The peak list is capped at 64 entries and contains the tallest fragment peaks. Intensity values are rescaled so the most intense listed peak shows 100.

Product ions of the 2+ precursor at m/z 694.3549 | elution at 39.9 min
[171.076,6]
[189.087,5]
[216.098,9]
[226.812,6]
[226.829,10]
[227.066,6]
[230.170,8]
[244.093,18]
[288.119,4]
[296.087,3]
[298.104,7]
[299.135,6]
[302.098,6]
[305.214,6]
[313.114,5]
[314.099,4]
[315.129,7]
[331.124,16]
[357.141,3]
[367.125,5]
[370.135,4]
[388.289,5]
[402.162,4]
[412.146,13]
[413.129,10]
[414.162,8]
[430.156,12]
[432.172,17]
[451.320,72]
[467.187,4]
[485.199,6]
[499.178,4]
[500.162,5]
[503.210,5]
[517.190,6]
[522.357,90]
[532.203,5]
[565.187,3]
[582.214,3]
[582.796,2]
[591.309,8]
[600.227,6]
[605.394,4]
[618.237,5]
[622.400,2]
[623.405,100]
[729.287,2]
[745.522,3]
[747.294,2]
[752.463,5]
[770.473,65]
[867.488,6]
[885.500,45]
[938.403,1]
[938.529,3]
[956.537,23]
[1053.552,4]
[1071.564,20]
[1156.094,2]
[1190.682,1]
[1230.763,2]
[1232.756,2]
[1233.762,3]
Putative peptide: TSQDADFTAK[+304.2071]
Probability correct: 0.99
Modified residues: a TMTpro tag on K10; Molecular formula: C53[13C]7H95N13[15N]2O22; Theoretical neutral mass: 1386.6952 Da; Error: +0.1 ppm; Bond coverage: 8 of 9; Observed mass: 1386.695 Da; Stretches of unproven order: T1-S2
Marked peaks: 171.076 -> b2-H2O, 189.087 -> b2, 216.098 -> int SQ, 244.093 -> int QD, 299.135 -> b3-H2O, 302.098 -> int DAD, 305.214 -> tag ion, 313.114 -> int SQD-H2O, 315.129 -> int QDA, 331.124 -> int SQD, 402.162 -> int SQDA, 414.162 -> b4-H2O, 430.156 -> int QDAD, 432.172 -> b4, 451.320 -> y1, 485.199 -> b5-H2O, 503.210 -> b5, 522.357 -> y2, 591.309 -> y8-H2O^2, 600.227 -> b6-H2O, 605.394 -> y3-H2O, 618.237 -> b6, 623.405 -> y3, 747.294 -> b7-H2O, 752.463 -> y4-H2O, 770.473 -> y4, 867.488 -> y5-H2O, 885.500 -> y5, 938.529 -> y6-H2O, 956.537 -> y6, 1053.552 -> y7-H2O, 1071.564 -> y7

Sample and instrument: Protease for the digest: trypsin. The data come from Orbitrap Fusion Lumos.